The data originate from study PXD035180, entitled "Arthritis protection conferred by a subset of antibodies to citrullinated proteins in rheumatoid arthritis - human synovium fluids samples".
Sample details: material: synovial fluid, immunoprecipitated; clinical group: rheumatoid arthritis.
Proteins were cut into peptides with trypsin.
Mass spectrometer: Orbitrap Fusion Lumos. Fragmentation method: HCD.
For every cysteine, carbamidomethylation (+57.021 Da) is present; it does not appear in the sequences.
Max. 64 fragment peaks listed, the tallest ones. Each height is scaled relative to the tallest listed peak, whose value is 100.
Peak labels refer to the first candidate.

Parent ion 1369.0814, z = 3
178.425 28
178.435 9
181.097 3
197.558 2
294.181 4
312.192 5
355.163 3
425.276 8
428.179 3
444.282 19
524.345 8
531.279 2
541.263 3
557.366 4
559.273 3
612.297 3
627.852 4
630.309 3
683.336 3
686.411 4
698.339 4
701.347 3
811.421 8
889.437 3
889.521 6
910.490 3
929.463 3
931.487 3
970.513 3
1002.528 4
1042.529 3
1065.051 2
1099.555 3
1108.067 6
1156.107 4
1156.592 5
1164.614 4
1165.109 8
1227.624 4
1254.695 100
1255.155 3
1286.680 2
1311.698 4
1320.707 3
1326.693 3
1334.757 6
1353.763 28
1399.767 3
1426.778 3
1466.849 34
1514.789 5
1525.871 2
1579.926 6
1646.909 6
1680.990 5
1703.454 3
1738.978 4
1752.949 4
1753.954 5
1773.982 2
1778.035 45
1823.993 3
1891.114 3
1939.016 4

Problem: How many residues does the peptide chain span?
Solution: Peptide length = 39 residues.

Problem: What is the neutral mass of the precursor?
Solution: 4104.222 Da [(m/z − 1.00728) × 3].

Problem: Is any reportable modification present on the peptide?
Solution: No, there is none to report.

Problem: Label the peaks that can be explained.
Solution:
mz,ion
444.282,y4
557.366,y5
686.411,y6
1254.695,y11
627.852,y11++
1353.763,y12
1466.849,y13
1579.926,y14
1680.990,y15
1778.035,y16
889.521,y16++
1891.114,y17
1773.982,y33++
559.273,b6
630.309,b7
701.347,b8
929.463,b10
1156.592,b12
1227.624,b13
1326.693,b14
1752.949,b18
1823.993,b19
1939.016,b20
1108.067,b22++
1164.614,b23++
428.179,b5-H2O
541.263,b6-H2O
612.297,b7-H2O
683.336,b8-H2O
1099.555,b22-NH3++
1156.107,b23-NH3++
1255.155,b25-NH3++
1311.698,b26-NH3++
531.279,a6
294.181,internal-LPT-H2O
312.192,internal-LPT
355.163,internal-PEQ
425.276,internal-LPTI
524.345,internal-PTIIV
698.339,internal-PEQTIE
1165.109,b23++ M+1
1753.954,b18 M+1

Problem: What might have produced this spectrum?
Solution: SVSDGIAALDLNAVANKIADFELPTIIVPEQTIEIPSIK (secure, 99%)